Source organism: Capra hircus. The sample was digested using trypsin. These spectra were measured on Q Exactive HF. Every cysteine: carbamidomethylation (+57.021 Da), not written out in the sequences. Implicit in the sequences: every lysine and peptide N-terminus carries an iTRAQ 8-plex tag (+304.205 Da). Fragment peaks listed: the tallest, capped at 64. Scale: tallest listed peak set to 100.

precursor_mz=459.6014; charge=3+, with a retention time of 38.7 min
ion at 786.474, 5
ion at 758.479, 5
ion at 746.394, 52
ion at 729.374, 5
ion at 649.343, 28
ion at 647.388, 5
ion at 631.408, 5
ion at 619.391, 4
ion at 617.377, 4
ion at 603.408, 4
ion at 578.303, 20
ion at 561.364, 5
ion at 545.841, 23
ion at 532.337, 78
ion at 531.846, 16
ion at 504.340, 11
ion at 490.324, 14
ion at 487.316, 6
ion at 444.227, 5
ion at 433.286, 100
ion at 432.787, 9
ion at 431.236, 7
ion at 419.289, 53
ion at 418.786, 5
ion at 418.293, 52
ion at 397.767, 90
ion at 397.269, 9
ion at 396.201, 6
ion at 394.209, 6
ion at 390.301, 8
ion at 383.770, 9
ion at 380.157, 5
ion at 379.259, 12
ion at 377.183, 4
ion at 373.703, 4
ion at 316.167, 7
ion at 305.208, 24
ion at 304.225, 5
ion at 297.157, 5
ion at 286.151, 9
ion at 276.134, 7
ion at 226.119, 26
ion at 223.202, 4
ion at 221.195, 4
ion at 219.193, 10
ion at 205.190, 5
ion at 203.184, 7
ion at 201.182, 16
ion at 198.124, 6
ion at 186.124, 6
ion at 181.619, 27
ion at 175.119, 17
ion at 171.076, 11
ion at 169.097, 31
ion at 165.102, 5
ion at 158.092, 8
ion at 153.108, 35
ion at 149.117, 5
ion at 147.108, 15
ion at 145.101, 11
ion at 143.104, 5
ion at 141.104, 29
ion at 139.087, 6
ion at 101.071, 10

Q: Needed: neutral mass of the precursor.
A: In daltons, 1375.782, from (m/z − 1.00728) × 3.

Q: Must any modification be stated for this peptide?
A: None.

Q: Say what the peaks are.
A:
m/z 101.07: immonium Q
m/z 158.09: y1-NH3
m/z 175.12: y1
m/z 286.15: y2-NH3
m/z 316.17: internal PAF
m/z 373.70: y6^2+
m/z 390.30: a1
m/z 418.29: b1
m/z 431.24: y3
m/z 444.23: internal PAFQ
m/z 504.34: a2
m/z 532.34: b2
m/z 578.30: y4
m/z 603.41: a3
m/z 631.41: b3
m/z 649.34: y5
m/z 729.37: y6-NH3
m/z 746.39: y6

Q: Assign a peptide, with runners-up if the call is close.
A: INVPAFQQR
Match probability: 99%
Could also be: none in contention

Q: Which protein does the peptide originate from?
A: Ubiquitin-like protein ISG15 (A0A8C2RXM1), residues 36 to 44; number of other genes with the same peptide: 1.